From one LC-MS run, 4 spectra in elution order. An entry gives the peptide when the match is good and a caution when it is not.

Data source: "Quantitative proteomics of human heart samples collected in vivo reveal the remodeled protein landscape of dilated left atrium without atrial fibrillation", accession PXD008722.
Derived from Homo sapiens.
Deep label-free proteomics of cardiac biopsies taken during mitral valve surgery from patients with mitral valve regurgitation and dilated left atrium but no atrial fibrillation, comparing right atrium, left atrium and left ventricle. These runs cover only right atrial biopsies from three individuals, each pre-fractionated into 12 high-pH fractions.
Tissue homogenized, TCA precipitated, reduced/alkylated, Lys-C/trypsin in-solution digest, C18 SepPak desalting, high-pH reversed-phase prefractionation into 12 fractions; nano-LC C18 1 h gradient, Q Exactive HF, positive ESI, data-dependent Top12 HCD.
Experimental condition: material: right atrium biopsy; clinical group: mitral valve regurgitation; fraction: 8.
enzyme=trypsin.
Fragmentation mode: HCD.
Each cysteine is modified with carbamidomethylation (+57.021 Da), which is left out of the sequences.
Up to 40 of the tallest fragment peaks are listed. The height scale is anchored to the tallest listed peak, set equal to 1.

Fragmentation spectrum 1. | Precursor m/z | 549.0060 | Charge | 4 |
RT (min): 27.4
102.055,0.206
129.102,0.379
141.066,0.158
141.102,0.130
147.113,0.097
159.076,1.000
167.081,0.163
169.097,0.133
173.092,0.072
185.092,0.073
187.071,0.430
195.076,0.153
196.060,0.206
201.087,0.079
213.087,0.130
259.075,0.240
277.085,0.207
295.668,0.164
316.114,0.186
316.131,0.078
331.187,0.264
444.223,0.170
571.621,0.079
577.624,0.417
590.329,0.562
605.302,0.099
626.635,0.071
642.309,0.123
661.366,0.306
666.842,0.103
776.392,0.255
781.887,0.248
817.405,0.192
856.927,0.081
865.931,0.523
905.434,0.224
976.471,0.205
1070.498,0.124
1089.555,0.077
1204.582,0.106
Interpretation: DAEM[Oxidation]PATEKDLAEDAPW[Dioxidation]KK
Assignment confidence: strong
Other contenders: none
Elemental formula: C93H145N23O36S | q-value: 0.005 | Residues whose order the peaks leave open: D1-A2, T7-E8, P16-K18
Ion assignments: 147.113 y1+, 590.329 y4+, 295.668 y4++, 661.366 y5+, 331.187 y5++, 776.392 y6+, 905.434 y7+, 976.471 y8+, 1089.555 y9+, 1204.582 y10+, 666.842 y11++, 781.887 y13++, 817.405 y14++, 865.931 y15++, 577.624 y15+++, 626.635 y16+++, 187.071 b2+, 316.114 b3+, 129.102 y1-H2O+, 856.927 y15-H2O++, 159.076 a2+, 141.102 int. PA-CO, 169.097 int. PA, 173.092 int. AT, 201.087 int. AE, 259.075 int. EM[Oxidation]-H2O, 277.085 int. EM[Oxidation], 316.131 int. PW[Dioxidation], 444.223 int. PW[Dioxidation]K, 642.309 int. PATEKD, 102.055 immonium E

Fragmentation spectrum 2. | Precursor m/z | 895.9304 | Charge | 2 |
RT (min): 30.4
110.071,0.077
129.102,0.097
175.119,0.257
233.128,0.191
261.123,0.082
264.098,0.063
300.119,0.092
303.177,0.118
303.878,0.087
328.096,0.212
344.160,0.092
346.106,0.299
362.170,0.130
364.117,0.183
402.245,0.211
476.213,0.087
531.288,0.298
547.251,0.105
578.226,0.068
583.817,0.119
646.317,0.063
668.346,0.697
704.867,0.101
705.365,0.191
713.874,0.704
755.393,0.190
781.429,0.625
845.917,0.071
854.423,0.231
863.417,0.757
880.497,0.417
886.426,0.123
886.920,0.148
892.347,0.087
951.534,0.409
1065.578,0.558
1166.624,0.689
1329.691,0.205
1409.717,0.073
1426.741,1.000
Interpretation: ESM[Oxidation]PYTNAVIHEVQR selected as M+1
Assignment confidence: very strong
Other contenders: none
Elemental formula: C76H120N22O26S | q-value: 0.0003 | Residues whose order the peaks leave open: E1-M3
Ion assignments: 175.119 y1+, 303.177 y2+, 402.245 y3+, 531.288 y4+, 668.346 y5+, 781.429 y6+, 880.497 y7+, 951.534 y8+, 1065.578 y9+, 1166.624 y10+, 583.817 y10++, 1329.691 y11+, 1426.741 y12+, 713.874 y12++, 364.117 b3+, 1409.717 y12-NH3+, 704.867 y12-H2O++, 705.365 y12-NH3++, 300.119 b3-CH4SO+, 346.106 b3-H2O+, 892.347 b8-H2O+, 886.426 precursor-H2O++, 886.920 precursor-NH3++, 233.128 int. PY-CO, 261.123 int. PY, 344.160 int. PYT-H2O, 362.170 int. PYT, 476.213 int. PYTN, 547.251 int. PYTNA, 646.317 int. PYTNAV, 110.071 immonium H

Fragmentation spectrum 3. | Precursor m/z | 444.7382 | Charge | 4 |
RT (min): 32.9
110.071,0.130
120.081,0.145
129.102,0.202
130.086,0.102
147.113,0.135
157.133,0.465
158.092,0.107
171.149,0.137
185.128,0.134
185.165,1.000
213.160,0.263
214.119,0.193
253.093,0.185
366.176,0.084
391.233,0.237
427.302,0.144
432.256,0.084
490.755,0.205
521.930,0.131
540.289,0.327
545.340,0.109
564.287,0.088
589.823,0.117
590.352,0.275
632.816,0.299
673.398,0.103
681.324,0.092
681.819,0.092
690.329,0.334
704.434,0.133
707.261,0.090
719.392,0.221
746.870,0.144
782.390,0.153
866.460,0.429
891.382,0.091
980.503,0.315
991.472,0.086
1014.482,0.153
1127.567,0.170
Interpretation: VLAIDHLN[Ammonia-loss]EDQLREK
Assignment confidence: moderate
Other contenders: none
Ion assignments: 147.113 y1+, 432.256 y3+, 545.340 y4+, 673.398 y5+, 1014.482 y8+, 1127.567 y9+, 564.287 y9++, 632.816 y10++, 690.329 y11++, 746.870 y12++, 782.390 y13++, 521.930 y13+++, 213.160 b2+, 129.102 y1-H2O+, 130.086 y1-NH3+, 681.324 y11-H2O++, 681.819 y11-NH3++, 185.165 a2+, 157.133 int. LA-CO, 185.128 int. LA, 253.093 int. DH, 366.176 int. IDH, 110.071 immonium H

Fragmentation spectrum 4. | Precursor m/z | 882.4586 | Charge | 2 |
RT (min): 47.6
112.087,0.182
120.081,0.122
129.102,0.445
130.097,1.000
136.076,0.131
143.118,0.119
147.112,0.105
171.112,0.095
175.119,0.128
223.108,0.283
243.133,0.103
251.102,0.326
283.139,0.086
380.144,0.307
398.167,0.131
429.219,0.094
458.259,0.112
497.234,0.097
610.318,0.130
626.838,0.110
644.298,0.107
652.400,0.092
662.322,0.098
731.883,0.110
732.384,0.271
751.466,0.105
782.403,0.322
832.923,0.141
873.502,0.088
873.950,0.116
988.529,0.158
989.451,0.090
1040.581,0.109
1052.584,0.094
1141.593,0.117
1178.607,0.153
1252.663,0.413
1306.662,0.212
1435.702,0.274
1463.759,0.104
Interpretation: VTKEQW[Trp->Kynurenin]DTIEELIR
Assignment confidence: strong
Other contenders: none
Elemental formula: C77H126N20O27 | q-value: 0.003 | Residues whose order the peaks leave open: T8-I13
Ion assignments: 175.119 y1+, 873.502 y7+, 988.529 y8+, 1178.607 y9+, 1306.662 y10+, 1435.702 y11+, 782.403 y12++, 832.923 y13++, 458.259 b4+, 873.950 precursor-NH3++, 112.087 immonium R-NH3